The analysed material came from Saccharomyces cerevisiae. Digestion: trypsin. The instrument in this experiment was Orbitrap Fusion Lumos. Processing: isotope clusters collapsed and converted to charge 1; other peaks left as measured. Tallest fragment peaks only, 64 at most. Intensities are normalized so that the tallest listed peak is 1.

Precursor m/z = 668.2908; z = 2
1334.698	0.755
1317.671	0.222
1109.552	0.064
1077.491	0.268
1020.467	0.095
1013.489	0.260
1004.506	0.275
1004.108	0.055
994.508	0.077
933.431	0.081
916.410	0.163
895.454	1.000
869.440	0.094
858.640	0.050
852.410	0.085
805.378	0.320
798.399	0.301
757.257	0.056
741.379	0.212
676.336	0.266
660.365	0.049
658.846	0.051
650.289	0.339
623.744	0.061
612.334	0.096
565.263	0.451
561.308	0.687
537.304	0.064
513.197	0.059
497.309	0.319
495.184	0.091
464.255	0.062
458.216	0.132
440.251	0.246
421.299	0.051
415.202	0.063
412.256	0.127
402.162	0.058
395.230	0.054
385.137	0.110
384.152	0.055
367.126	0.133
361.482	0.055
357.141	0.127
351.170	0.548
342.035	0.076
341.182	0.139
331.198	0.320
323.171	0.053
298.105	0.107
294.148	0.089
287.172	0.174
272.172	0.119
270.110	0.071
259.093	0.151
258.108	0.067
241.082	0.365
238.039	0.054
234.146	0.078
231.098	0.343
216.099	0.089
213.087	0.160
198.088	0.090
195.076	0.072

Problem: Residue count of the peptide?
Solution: 12 residues in total.

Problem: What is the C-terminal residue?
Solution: Lysine, written K.

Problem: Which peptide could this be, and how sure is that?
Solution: {"EEGSQEDPIGM[+15.9949]K": "99%"}

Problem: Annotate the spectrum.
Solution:
* 231.098 = a2
* 241.082 = b2-H2O
* 259.093 = b2
* 287.172 = y3-CH4SO
* 294.148 = y2
* 298.105 = b3-H2O
* 351.170 = y3
* 385.137 = b4-H2O
* 402.162 = EGSQ internal
* 415.202 = PIGM[+15.9949] internal
* 458.216 = y8-H2O++
* 464.255 = y4
* 497.309 = y5-CH4SO
* 513.197 = b5-H2O
* 561.308 = y5
* 612.334 = y6-CH4SO
* 676.336 = y6
* 741.379 = y7-CH4SO
* 805.378 = y7
* 869.440 = y8-CH4SO
* 916.410 = y8-NH3
* 933.431 = y8
* 1013.489 = y10-CH4SO
* 1020.467 = y9
* 1077.491 = y10

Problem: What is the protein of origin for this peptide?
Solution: ARF guanine-nucleotide exchange factor 2 (GEA2, P39993), residues 265 to 276.

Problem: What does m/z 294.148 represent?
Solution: m/z: 294.148 | Ion: y2 | Description: the last 2 residues (MK), charge 1+

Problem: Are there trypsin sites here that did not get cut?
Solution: Zero.

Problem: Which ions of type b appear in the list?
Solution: b2.